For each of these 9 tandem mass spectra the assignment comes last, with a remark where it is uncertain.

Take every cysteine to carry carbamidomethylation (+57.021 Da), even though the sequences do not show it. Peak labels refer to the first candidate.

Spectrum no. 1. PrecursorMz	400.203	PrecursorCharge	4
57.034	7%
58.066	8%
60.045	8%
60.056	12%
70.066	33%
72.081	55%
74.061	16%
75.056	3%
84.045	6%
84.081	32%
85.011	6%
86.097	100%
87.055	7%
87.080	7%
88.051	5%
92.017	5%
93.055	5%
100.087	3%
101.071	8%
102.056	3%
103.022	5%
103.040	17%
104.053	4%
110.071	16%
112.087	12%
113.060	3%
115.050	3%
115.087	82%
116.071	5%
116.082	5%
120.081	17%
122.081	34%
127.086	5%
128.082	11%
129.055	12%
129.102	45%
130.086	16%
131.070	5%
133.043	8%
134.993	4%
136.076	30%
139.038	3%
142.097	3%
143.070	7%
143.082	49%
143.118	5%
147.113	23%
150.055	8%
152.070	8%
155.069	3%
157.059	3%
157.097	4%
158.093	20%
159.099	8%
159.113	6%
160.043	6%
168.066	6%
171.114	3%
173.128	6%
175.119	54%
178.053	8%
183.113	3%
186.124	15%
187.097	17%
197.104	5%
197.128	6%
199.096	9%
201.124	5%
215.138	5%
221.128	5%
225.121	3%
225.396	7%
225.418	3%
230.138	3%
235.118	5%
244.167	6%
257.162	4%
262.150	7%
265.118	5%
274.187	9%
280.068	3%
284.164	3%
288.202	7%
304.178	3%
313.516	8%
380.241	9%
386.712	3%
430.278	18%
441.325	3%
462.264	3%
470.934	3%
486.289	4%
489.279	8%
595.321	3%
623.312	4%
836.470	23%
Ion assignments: nothing assigned
Sequence: not identified

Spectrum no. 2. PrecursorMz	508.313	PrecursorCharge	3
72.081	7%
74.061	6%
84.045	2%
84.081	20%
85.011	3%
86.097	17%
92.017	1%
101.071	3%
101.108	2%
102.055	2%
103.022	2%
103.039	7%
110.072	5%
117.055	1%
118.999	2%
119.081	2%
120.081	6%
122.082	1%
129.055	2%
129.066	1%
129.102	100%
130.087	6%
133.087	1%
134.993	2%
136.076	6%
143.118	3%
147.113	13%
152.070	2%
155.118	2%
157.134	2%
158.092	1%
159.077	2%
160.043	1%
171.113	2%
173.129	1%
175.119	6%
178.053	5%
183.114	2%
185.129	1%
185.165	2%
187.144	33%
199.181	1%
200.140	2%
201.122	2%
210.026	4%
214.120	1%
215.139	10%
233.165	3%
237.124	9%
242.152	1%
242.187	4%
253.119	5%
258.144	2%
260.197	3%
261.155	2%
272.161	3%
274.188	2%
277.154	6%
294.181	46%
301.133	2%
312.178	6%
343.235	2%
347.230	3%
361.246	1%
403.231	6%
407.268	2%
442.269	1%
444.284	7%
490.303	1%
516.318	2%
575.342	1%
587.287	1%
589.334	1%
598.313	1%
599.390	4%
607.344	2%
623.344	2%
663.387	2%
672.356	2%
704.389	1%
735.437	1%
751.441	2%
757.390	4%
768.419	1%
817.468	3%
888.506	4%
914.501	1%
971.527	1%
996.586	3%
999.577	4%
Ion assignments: nothing assigned
Sequence: no peptide assigned

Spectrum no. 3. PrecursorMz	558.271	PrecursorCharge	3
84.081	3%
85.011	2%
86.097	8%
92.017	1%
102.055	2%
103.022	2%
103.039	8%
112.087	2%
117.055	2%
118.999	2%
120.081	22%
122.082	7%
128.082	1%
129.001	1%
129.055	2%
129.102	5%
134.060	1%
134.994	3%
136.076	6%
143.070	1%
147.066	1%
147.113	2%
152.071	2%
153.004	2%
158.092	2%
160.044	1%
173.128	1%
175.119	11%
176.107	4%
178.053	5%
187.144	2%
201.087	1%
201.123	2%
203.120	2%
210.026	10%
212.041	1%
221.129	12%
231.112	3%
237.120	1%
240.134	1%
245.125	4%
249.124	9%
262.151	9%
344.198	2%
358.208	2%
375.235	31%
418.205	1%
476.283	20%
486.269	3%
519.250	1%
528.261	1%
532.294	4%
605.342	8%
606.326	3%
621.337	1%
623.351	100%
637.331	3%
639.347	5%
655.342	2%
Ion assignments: nothing assigned
Sequence: not identified

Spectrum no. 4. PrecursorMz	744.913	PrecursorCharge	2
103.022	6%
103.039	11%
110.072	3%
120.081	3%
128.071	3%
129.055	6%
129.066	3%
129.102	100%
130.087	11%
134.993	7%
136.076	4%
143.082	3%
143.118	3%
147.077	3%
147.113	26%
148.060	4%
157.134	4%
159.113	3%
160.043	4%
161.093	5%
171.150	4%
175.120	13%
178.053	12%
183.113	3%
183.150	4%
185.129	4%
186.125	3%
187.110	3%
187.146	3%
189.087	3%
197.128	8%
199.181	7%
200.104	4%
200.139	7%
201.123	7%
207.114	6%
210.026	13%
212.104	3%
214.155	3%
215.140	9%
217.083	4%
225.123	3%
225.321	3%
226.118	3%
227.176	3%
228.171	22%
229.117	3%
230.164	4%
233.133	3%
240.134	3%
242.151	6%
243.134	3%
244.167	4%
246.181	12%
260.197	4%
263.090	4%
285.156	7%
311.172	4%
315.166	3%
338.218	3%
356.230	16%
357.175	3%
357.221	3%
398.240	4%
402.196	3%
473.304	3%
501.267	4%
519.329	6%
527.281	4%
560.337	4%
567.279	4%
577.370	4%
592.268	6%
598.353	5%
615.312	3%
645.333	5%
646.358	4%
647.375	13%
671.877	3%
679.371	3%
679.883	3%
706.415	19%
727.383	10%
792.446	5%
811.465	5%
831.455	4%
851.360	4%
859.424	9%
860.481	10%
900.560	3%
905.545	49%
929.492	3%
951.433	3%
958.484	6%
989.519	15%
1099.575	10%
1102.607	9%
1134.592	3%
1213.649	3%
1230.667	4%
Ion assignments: nothing assigned
Sequence: none found

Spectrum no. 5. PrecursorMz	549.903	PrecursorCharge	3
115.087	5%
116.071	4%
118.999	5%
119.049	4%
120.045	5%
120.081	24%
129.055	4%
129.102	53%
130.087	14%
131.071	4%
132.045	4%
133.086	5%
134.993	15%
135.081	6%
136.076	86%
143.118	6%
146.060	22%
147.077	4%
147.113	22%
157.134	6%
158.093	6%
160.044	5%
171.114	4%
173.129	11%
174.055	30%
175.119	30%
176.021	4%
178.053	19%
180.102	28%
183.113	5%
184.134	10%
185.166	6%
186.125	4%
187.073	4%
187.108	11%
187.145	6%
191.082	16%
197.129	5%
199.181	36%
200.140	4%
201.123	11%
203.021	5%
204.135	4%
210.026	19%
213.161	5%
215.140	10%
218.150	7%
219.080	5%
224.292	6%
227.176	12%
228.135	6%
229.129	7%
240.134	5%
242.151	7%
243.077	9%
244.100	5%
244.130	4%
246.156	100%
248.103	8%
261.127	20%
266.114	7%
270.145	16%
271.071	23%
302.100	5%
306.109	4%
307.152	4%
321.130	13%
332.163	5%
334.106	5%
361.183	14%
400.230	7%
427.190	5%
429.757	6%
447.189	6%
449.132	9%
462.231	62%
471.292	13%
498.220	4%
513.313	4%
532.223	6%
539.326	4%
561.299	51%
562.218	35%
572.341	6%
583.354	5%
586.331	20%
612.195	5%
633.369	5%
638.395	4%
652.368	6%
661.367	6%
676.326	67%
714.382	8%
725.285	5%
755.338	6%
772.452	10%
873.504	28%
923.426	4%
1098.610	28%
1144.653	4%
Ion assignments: nothing assigned
Sequence: not identified

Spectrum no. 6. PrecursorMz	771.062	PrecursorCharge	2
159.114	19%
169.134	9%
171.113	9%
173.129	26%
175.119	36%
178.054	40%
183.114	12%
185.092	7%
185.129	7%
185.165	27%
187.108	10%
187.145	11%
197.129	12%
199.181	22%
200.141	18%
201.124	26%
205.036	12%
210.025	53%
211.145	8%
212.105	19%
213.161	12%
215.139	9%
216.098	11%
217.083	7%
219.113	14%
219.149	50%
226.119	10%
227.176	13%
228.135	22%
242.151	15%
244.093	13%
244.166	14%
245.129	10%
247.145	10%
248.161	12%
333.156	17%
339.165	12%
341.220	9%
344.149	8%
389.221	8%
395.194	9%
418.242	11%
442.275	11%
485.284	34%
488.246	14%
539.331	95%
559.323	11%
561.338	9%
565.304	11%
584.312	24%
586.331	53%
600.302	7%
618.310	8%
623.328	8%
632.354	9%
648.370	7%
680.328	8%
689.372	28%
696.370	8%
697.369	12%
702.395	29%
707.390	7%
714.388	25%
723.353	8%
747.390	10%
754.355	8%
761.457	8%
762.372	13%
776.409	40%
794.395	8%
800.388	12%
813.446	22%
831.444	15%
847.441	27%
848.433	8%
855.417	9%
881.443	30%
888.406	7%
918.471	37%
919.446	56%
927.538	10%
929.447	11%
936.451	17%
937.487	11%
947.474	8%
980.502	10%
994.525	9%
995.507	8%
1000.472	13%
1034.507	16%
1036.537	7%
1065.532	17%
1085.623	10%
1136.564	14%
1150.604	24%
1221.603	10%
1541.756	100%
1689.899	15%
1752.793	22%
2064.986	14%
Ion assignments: nothing assigned
Sequence: unknown

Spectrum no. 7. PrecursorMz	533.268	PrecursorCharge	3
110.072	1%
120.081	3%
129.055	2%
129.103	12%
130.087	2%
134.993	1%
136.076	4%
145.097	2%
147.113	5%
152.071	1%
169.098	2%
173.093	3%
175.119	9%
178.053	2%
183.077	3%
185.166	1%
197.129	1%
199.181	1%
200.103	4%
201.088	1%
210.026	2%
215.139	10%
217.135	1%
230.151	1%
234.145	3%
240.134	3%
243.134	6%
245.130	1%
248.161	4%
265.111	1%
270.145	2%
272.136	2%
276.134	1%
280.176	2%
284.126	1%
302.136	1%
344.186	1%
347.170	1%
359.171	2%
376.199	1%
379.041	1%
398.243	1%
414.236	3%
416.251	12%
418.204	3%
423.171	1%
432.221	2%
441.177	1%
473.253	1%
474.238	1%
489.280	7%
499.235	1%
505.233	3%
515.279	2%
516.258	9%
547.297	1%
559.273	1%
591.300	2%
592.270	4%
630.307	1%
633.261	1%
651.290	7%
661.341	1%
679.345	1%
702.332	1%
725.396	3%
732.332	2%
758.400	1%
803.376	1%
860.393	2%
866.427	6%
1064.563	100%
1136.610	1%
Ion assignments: nothing assigned
Sequence: no peptide assigned

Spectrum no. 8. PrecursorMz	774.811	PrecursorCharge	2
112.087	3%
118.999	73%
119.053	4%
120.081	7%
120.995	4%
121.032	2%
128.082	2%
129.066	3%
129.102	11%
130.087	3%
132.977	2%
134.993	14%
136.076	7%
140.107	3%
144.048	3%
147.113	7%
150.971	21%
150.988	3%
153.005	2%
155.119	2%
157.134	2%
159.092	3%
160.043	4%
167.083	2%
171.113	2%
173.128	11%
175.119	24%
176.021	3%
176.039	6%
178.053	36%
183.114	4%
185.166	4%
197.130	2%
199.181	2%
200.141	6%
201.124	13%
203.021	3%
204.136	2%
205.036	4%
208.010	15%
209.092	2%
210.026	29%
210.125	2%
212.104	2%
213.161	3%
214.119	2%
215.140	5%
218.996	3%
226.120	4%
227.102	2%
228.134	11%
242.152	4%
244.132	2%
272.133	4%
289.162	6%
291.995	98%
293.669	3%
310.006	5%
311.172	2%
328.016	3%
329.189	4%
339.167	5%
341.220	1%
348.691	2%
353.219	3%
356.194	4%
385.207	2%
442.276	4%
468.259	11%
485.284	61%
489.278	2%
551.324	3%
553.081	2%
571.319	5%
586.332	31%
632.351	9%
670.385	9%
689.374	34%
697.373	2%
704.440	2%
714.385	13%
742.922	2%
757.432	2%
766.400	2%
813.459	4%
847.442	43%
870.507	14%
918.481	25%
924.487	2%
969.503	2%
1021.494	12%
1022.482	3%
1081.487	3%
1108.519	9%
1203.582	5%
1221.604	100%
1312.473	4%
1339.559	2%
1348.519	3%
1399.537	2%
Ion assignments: nothing assigned
Sequence: none found

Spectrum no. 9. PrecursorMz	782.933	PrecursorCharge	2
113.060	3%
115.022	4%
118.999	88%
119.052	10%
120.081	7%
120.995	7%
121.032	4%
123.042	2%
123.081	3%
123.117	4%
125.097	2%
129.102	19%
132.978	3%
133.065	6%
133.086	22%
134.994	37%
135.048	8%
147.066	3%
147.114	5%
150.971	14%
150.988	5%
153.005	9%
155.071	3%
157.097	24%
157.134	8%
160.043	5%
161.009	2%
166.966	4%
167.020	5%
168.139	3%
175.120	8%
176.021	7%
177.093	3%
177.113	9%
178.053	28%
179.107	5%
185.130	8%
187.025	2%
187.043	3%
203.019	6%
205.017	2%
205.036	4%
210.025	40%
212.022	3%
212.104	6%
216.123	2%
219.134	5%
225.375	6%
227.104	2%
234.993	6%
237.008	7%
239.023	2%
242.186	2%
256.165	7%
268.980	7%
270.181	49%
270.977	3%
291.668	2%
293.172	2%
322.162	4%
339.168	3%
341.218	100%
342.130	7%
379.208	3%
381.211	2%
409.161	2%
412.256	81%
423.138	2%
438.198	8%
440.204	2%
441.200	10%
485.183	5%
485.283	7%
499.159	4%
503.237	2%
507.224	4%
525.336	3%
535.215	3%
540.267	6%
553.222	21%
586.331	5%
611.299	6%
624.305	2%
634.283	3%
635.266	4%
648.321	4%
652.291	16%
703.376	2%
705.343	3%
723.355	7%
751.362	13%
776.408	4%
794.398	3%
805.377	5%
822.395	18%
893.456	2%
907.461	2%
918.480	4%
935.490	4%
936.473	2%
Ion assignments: nothing assigned
Sequence: no reliable match

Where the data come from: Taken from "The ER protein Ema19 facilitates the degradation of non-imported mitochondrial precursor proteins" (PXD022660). The study's record names Chlamydomonas reinhardtii and Saccharomyces cerevisiae. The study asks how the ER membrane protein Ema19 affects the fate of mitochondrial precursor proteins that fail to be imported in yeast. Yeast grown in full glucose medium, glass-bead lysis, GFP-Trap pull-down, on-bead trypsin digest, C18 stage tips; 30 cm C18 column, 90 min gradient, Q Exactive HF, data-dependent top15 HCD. Protease for the digest: trypsin. Source instrument: Q Exactive HF. Processing: isotope clusters collapsed and converted to charge 1; other peaks left as measured.